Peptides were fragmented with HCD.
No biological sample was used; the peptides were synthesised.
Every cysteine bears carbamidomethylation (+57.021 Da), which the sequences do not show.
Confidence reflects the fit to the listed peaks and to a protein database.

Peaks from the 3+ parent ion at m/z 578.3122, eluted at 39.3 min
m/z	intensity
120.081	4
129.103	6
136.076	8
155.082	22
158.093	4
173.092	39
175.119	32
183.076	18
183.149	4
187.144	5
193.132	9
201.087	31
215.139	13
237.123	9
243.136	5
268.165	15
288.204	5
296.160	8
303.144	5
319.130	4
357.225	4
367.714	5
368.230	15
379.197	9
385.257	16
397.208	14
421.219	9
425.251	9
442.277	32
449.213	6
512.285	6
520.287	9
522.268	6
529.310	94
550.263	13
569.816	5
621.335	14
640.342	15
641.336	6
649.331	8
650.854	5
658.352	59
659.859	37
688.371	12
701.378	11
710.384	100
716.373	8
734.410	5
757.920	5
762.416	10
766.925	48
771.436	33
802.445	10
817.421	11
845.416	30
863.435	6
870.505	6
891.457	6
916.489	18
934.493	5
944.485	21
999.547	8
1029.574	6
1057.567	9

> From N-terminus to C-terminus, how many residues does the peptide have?
Peptide length = 15 residues.

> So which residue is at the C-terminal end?
Residue: arginine (R).

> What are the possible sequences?
  EAITYREVLESGPLR - 0.99

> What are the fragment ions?
136.076	imm Y
155.082	internal-GP
158.093	y1-NH3
173.092	a2
175.119	y1
183.076	b2-H2O
187.144	internal-IT-CO
193.132	y3++
201.087	b2
215.139	internal-IT
243.136	internal-LE
268.165	internal-GPL
288.204	y2
296.160	b3-H2O
368.230	y3-NH3
385.257	y3
397.208	b4-H2O
421.219	internal-TYR
425.251	y4-NH3
442.277	y4
449.213	internal-YRE
512.285	y5-NH3
529.310	y5
550.263	internal-TYRE
569.816	y10-NH3++
640.342	y6-H2O
650.854	y11-H2O++
658.352	y6
659.859	y11++
701.378	y12-H2O++
710.384	y12++
716.373	b6-H2O
757.920	y13-H2O++
766.925	y13++
771.436	y7
802.445	y14++
845.416	b7-H2O
870.505	y8
944.485	b8-H2O
999.547	y9
1057.567	b9-H2O